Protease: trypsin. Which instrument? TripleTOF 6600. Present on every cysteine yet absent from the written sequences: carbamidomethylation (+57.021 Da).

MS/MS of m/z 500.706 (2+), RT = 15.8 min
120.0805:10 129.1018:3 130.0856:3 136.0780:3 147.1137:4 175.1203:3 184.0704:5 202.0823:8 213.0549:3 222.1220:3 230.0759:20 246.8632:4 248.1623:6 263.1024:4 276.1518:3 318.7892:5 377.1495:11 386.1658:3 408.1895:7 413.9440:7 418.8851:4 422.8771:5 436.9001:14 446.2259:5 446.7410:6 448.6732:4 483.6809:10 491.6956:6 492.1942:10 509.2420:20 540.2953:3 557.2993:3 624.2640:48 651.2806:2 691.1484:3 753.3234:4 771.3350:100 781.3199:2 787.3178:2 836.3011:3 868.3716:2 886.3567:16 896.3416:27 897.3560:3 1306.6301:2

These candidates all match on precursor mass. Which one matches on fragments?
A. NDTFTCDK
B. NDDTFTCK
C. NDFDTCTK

Choice C (NDFDTCTK).

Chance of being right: 99%
Fragment matches: 147.1137 y1 +K | 248.1623 y2 +T | 408.1895 y3 +C | 509.2420 y4 +T | 624.2640 y5 +D | 771.3350 y6 +F | 386.1658 y6^2 | 886.3567 y7 +D | 230.0759 b2 +ND | 377.1495 b3 +F | 129.1018 y1-H2O | 130.0856 y1-NH3 | 753.3234 y6-H2O | 836.3011 b7-H2O | 202.0823 a2 | 491.6956 precursor-H2O^2 | 492.1942 precursor-NH3^2 | 263.1024 int DF | 120.0805 imm F